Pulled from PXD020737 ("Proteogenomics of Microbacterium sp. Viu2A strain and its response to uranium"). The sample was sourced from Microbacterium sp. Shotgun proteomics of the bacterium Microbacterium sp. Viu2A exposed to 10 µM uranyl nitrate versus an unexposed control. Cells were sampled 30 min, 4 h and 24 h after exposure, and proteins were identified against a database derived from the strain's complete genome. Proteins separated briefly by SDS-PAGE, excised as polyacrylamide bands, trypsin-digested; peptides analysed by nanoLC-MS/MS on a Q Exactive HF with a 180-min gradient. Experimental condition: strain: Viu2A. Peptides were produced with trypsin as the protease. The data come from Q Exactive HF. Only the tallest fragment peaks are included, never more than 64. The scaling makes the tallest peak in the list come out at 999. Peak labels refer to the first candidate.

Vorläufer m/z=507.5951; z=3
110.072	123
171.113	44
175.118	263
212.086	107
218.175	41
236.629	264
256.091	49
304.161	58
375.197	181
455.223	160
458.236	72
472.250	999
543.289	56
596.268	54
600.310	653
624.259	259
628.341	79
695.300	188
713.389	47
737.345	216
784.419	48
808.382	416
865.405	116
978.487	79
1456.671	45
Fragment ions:
y1 175.118
y2 304.161
y3 375.197
y4 472.250
y4(2+) 236.629
y5 543.289
y6 600.310
y7 713.389
b5 624.259
b6 737.345
b7 808.382
b9 978.487
y4-NH3 455.223
a5 596.268
int. LG 171.113
imm(H) 110.072
Leading candidate: LDEHEIALGAPAER
Estimated probability: 0.99
Other candidates: n/a
Elemental formula: C65H105N19O23
Monoisotopic mass: 1519.7631 Da
Precursor error: +0.3 ppm
Matched intensity: 84%
Precursor neutral mass: 1519.763 Da
Order not fixed by the main ion series: L1-E5